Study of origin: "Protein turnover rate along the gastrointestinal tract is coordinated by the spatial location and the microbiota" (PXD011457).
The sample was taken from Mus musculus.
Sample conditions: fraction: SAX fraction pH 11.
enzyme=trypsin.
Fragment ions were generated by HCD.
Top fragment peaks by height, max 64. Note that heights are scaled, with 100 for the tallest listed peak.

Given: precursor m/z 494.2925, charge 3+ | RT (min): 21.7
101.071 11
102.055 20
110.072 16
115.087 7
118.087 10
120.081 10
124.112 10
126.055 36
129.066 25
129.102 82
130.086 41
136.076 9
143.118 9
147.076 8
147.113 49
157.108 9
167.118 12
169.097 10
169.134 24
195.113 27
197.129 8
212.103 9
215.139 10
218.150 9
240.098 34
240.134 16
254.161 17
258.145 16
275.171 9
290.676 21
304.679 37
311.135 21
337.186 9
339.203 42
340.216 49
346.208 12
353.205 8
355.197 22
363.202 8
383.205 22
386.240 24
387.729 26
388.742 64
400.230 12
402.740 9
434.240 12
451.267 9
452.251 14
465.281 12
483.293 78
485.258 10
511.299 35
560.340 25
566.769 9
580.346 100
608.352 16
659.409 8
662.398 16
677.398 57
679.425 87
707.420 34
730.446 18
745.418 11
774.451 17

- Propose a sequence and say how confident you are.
  RPEKPVPPPPPAAK, 99%

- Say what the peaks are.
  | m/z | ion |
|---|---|
| 102.055 | imm. E |
| 129.102 | y1-H2O |
| 130.086 | y1-NH3 |
| 147.113 | y1 |
| 167.118 | int PP-CO |
| 169.097 | int PA |
| 169.134 | int PV-CO |
| 195.113 | int PP |
| 197.129 | int PV |
| 218.150 | y2 |
| 240.134 | int PAA |
| 254.161 | b2 |
| 258.145 | int EK |
| 290.676 | y6²⁺ |
| 304.679 | b5²⁺ |
| 337.186 | int PPAA |
| 339.203 | y7²⁺ |
| 355.197 | int PEK |
| 363.202 | int PPPA |
| 383.205 | b3 |
| 386.240 | y4 |
| 387.729 | y8²⁺ |
| 402.740 | b7²⁺ |
| 434.240 | int PPPAA |
| 451.267 | b8²⁺ |
| 452.251 | int PEKP |
| 483.293 | y5 |
| 511.299 | b4 |
| 580.346 | y6 |
| 608.352 | b5 |
| 677.398 | y7 |
| 679.425 | a6 |
| 707.420 | b6 |
| 774.451 | y8 |
Further peaks fit a co-eluting peptide: EQAVTLAQK, 2+, precursor 494.28. Ions: y2 275.171, y3 346.208, y5 560.340, y6 659.409, y7 730.446